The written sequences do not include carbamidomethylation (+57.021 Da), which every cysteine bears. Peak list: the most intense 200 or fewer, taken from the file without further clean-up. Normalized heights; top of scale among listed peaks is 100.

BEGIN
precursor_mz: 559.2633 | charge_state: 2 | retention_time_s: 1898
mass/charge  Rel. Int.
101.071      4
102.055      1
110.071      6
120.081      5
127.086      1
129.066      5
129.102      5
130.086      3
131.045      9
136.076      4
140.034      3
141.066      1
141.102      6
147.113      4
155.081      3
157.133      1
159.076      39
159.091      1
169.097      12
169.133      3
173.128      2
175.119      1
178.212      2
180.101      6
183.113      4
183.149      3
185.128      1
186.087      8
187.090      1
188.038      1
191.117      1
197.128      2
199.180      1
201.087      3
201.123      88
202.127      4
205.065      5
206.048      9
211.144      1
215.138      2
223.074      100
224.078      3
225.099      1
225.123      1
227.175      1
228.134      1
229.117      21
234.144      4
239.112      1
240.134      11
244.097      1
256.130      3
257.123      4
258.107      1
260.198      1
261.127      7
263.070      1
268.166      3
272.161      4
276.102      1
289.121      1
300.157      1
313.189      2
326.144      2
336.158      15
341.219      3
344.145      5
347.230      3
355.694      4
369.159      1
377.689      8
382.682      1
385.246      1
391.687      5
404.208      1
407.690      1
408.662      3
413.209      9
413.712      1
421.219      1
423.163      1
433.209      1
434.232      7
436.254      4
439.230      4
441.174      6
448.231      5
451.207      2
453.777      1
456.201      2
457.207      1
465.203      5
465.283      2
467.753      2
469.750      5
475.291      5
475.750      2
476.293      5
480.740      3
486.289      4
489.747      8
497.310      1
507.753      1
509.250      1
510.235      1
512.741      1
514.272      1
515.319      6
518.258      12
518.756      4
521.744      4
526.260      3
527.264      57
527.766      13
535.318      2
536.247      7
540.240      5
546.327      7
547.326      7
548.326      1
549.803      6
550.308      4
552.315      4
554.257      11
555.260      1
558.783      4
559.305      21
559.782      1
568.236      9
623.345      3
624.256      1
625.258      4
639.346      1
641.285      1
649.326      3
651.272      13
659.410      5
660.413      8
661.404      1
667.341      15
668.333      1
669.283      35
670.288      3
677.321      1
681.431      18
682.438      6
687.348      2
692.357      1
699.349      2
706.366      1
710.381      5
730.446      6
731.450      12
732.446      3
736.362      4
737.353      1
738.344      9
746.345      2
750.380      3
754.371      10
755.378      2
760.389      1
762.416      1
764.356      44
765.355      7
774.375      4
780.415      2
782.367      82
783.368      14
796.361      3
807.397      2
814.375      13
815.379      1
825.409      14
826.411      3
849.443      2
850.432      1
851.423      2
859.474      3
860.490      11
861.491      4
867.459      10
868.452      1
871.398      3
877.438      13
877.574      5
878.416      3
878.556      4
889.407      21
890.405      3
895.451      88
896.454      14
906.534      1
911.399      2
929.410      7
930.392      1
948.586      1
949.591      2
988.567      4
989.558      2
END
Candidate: DLDSHTLIM(+15.99)G
Reliability: 99%
Next best: none in contention
PTMs: oxidation on M9; Calculated monoisotopic mass: 1116.5121 Da; Precursor error: -0.1 ppm; Precursor neutral mass: 1116.512 Da; Cleavage: one end was not made by the enzyme; Residues the ladder does not order: D1-L2
Assignments: 110.071 Imm-H, 159.076 y2-64, 197.128 int. TL-18, 199.180 int. LI-28, 201.123 a2, 202.127 a2 iso1, 205.065 y2-18, 215.138 int. TL, 223.074 y2, 224.078 y2 iso1, 225.099 int. SH, 227.175 int. LI, 229.117 b2, 239.112 int. HT, 261.127 int. IM(+15.99), 272.161 y3-64, 326.144 int. SHT, 336.158 y3, 344.145 b3, 382.682 b7-18^2, 385.246 y4-64, 391.687 b7^2, 439.230 int. SHTL, 441.174 int. DSHT, 448.231 b8^2, 465.283 int. HTLI, 486.289 y5-64, 512.741 b9-18^2, 521.744 b9^2, 527.264 prec-64^2, 527.766 prec-64^2 iso1, 540.240 a5, 568.236 b5, 623.345 y6-64, 641.285 a6, 651.272 b6-18, 669.283 b6, 670.288 b6 iso1, 687.348 y6, 710.381 y7-64, 754.371 a7, 755.378 a7 iso1, 764.356 b7-18, 765.355 b7-18 iso1, 774.375 y7, 782.367 b7, 783.368 b7 iso1, 825.409 y8-64, 826.411 y8-64 iso1, 867.459 a8, 868.452 a8 iso1, 871.398 y8-18, 877.438 b8-18, 889.407 y8, 890.405 y8 iso1, 895.451 b8, 896.454 b8 iso1

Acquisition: Sample conditions: run type: standard; material: synthetic tryptic peptide pool. Acquired on Orbitrap Fusion ETD with HCD. Material: synthetic peptides.